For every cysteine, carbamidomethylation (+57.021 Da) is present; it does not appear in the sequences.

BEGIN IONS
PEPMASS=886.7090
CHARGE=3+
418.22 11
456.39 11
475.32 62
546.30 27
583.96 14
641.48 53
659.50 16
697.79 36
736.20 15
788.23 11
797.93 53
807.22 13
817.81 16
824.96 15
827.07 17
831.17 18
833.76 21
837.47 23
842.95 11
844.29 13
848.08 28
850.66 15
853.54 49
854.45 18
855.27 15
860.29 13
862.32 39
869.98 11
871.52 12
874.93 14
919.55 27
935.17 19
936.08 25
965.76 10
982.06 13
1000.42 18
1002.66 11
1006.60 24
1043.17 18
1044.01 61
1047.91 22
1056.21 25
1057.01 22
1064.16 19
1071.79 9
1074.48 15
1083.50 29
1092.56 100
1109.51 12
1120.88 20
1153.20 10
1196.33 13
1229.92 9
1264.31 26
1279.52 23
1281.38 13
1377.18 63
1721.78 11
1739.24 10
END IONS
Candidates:
#1 SVS[+79.9663]SMSEFESLLDCSPYLAGGDAR (60%)
#2 SVSS[+79.9663]MSEFESLLDCSPYLAGGDAR (25%)
#3 S[+79.9663]VSSMSEFESLLDCSPYLAGGDAR (10%)
The site of the modification is ambiguous.
Protein match: Microtubule cross-linking factor 2 (Mtcl2, E1U8D0)
Protein's organism: Mus musculus
Fragment matches for the first candidate: [(418.22, "y4"), (475.32, "y5"), (546.30, "y6"), (919.55, "y9"), (1006.60, "y10"), (1281.38, "y12"), (641.48, "y12++"), (797.93, "y15++"), (862.32, "y16++"), (936.08, "y17++"), (1044.01, "y19++"), (1109.51, "y20++"), (1153.20, "y21++"), (788.23, "b7"), (935.17, "b8"), (1064.16, "b9"), (1264.31, "b11"), (827.07, "b14++"), (1092.56, "b19++"), (1120.88, "b20++"), (1279.52, "b12-H3PO4"), (817.81, "b14-H2O++"), (869.98, "b16-H3PO4++"), (1047.91, "b18-H2O++"), (1083.50, "b19-H2O++"), (1071.79, "b20-H3PO4++"), (583.96, "y11++ or b11-H3PO4++"), (697.79, "y13++ or b13-H3PO4++"), (1000.42, "y18++ or b17++")]

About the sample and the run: Species: Mus musculus. Recorded for this sample: material: secondary neurospheres (neural stem cells). Enzymatic digestion was performed using trypsin. Measurements were performed with LTQ Orbitrap as the instrument. MS2 resolution: low (0.5 m/z tolerance).